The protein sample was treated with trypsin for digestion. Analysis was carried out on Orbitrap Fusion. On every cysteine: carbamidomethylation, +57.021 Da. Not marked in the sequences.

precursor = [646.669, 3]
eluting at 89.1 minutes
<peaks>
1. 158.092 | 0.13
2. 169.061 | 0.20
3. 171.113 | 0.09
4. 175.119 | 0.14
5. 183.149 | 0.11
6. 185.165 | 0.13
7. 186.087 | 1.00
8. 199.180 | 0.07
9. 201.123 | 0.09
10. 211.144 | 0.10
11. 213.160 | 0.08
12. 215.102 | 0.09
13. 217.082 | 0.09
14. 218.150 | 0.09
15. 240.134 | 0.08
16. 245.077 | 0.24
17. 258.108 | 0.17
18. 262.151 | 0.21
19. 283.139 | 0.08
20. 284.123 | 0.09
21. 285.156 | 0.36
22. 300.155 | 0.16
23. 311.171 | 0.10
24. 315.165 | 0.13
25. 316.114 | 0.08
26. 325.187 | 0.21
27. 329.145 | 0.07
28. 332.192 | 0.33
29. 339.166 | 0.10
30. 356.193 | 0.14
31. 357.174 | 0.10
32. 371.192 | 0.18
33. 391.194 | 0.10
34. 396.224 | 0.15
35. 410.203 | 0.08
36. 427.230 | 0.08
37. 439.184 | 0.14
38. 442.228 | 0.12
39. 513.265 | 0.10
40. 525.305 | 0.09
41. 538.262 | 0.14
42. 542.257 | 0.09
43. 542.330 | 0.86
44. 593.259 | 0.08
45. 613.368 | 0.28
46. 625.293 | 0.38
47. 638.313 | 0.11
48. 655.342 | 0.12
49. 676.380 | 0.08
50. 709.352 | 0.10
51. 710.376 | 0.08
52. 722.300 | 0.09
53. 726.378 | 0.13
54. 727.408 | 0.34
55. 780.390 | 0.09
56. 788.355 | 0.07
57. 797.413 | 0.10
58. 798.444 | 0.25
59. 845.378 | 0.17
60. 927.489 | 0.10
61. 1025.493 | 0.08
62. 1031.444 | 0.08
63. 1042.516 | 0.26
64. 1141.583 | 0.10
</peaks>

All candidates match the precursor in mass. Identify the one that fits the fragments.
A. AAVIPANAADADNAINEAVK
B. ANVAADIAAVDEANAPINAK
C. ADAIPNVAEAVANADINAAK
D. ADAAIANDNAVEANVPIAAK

B: ANVAADIAAVDEANAPINAK.

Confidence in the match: 0.99
Labelled peaks: {"186.087": "b2", "542.330": "y5", "285.156": "b3", "727.408": "y7", "332.192": "y3", "613.368": "y6", "1042.516": "y10", "798.444": "y8", "245.077": "int. DE", "325.187": "int. PIN", "169.061": "b2-NH3", "371.192": "int. AADI", "258.108": "int. AAD", "300.155": "int. ADI", "396.224": "int. NAPI", "356.193": "b4", "315.165": "y3-NH3", "158.092": "a2", "726.378": "b8", "655.342": "b7", "183.149": "int. PI-CO", "638.313": "b7-NH3", "927.489": "y9", "357.174": "int. VAAD", "797.413": "b9", "709.352": "b8-NH3", "211.144": "int. PI", "339.166": "b4-NH3", "1141.583": "y11", "525.305": "y5-NH3", "218.150": "y2", "542.257": "b6", "201.123": "y2-NH3", "215.102": "int. VD", "171.113": "int. VA", "217.082": "int. DE-CO", "780.390": "b9-NH3", "1025.493": "y10-NH3", "316.114": "int. DEA", "410.203": "b5-NH3", "283.139": "int. NAP", "427.230": "b5"}